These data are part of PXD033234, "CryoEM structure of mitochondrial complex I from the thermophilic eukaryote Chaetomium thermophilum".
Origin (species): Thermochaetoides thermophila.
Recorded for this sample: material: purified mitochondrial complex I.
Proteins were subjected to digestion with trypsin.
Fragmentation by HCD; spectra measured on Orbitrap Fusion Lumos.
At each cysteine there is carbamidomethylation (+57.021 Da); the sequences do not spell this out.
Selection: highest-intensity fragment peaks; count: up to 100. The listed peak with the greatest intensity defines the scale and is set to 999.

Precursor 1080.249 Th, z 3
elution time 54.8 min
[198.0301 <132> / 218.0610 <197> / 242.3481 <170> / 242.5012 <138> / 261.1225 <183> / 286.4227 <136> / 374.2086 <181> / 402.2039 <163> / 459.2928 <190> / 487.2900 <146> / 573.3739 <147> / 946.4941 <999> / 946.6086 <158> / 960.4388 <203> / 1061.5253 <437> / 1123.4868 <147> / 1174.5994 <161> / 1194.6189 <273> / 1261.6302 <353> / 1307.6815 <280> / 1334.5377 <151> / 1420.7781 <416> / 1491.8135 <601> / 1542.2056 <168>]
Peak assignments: 946.4941 (y10+), 1061.5253 (y11+), 1174.5994 (y12+), 1261.6302 (y13+), 1194.6189 (b13+), 1307.6815 (b14+), 1420.7781 (b15+), 1491.8135 (b16+), 402.2039 (y4-H2O+), 261.1225 (PY internal), 374.2086 (PYL internal), 487.2900 (PYLI internal)
Sequences that fit:
#1 SALALGSHLAASDLLAPYLISLDPATVSASASR [0.90]
Calculated mass: 3237.7245 Da
Cleavages seen: 8 of 32
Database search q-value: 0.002